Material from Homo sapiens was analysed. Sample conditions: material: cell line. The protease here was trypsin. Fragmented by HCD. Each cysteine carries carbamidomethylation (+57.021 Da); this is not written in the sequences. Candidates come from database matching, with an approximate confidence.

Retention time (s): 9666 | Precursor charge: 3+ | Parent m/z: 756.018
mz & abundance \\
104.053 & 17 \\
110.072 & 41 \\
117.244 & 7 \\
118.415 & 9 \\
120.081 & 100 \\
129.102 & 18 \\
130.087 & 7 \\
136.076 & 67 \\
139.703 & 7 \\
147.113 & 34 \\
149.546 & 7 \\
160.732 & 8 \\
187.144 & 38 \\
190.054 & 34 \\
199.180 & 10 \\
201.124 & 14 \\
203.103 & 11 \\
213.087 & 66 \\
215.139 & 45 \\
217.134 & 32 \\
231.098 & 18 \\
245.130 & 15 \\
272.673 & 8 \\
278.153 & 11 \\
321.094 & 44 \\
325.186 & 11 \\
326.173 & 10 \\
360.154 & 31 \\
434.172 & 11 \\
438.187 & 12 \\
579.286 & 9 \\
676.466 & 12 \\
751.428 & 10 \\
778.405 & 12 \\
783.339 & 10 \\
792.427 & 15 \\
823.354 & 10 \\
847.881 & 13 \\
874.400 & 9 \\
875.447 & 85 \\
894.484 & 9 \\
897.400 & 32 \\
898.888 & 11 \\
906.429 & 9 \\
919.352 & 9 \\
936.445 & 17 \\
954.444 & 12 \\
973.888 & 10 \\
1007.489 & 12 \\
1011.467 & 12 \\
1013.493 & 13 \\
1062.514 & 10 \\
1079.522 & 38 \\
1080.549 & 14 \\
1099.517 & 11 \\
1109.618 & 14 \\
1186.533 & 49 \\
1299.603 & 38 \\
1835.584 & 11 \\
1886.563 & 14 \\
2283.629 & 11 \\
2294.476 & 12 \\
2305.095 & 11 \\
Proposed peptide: FPDITEDCYLHPNILCMK
Est. probability: 0.90
PTMs: only the fixed ones
Source protein: TATA box-binding protein-associated factor RNA polymerase I subunit B (TAF1B, Q53T94)
Measured neutral mass: 2265.032 Da
Order taken from the database: F1-P2, T5-H11, N13-L15
Explained peaks:
104.053 → M immonium
110.072 → H immonium
120.081 → F immonium
129.102 → y1-H2O
130.087 → y1-NH3
136.076 → Y immonium
147.113 → y1
217.134 → a2
245.130 → b2
278.153 → y2
325.186 → int PNI
326.173 → int PDI
360.154 → b3
438.187 → y3
778.405 → y6
875.447 → y7
897.400 → y14++
906.429 → b15-NH3++
1011.467 → y16++